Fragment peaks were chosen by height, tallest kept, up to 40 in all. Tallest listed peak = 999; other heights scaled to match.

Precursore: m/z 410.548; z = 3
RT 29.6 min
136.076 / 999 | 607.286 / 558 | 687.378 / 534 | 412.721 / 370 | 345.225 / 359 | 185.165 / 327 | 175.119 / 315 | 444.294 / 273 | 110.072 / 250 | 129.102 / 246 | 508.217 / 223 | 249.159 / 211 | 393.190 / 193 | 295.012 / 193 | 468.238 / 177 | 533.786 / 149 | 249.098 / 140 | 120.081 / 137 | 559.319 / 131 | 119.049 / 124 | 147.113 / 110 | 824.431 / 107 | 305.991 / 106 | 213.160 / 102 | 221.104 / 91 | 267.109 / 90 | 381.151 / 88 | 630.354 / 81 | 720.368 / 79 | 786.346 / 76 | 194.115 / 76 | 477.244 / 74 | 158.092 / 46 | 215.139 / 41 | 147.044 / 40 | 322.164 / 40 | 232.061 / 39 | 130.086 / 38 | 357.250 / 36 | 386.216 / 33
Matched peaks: 175.119 = y(1) +R | 345.225 = y(3) +GL | 444.294 = y(4) +V | 559.319 = y(5) +D | 630.354 = y(6) +A | 687.378 = y(7) +G | 824.431 = y(8) +H | 412.721 = y(8)²⁺ | 477.244 = y(9)²⁺ +E | 533.786 = y(10)²⁺ +L | 786.346 = b(7) | 158.092 = y(1)-NH3 | 468.238 = y(9)-H2O²⁺ | 249.159 = a(2) | 249.098 = internal EH-H2O | 267.109 = internal EH | 381.151 = internal HGAD | 110.072 = imm H | 136.076 = imm Y
Peptide call: YLEHGADVGLR (almost certain, 99%)
Calculated monoisotopic mass: 1228.6200 Da
Share of listed intensity explained: 61%
From protein: Ankyrin repeat and SOCS box protein 16 (ASB16, Q96NS5)
Species: Homo sapiens
Neutral mass: 1228.622 Da

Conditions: The sample is from Homo sapiens. Fragmentation used: HCD.